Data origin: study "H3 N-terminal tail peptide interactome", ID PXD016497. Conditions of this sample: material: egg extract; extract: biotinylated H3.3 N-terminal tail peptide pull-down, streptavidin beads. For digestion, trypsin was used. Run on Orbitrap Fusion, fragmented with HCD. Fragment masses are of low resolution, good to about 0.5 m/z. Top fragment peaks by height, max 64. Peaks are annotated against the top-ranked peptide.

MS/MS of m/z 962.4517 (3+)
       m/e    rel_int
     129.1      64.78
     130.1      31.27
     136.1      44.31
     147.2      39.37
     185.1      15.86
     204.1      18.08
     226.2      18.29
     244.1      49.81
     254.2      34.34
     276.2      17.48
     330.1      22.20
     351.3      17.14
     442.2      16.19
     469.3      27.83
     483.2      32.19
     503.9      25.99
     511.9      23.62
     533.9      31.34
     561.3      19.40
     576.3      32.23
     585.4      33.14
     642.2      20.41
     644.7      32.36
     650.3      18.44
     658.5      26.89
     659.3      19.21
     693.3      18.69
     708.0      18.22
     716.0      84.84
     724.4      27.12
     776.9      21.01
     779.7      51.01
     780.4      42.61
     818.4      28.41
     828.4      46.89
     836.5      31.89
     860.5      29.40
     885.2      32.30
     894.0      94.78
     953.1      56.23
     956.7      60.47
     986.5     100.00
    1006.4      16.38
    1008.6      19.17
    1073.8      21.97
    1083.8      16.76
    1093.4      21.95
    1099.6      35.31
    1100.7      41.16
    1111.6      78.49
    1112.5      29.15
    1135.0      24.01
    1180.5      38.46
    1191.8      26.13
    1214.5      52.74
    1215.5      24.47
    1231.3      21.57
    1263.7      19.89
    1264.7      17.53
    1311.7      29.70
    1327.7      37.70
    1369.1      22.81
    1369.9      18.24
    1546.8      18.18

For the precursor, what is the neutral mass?
2884.333 Da, calculated as (m/z − 1.00728) × 3.

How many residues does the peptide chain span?
Length: 25 residues.

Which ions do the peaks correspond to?
147.2	y1 +K
276.2	y2 +E
818.4	y6
986.5	y8 +PA
1099.6	y9 +L
1214.5	y10 +D
1327.7	y11 +L
828.4	b8
483.2	b9(2+) +H
533.9	b10(2+) +T
585.4	b11(2+) +C
716.0	b13(2+) +FN
779.7	b14(2+) +Q
836.5	b15(2+) +L
894.0	b16(2+) +D
1180.5	b21(2+)
129.1	y1-H2O
442.2	b4-H2O
956.7	p-H2O(3+)
136.1	imm. Y
1215.5	y10 isotope

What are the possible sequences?
- STDRLPSAHTCFNQLDLPAYESYEK (confidence 99%)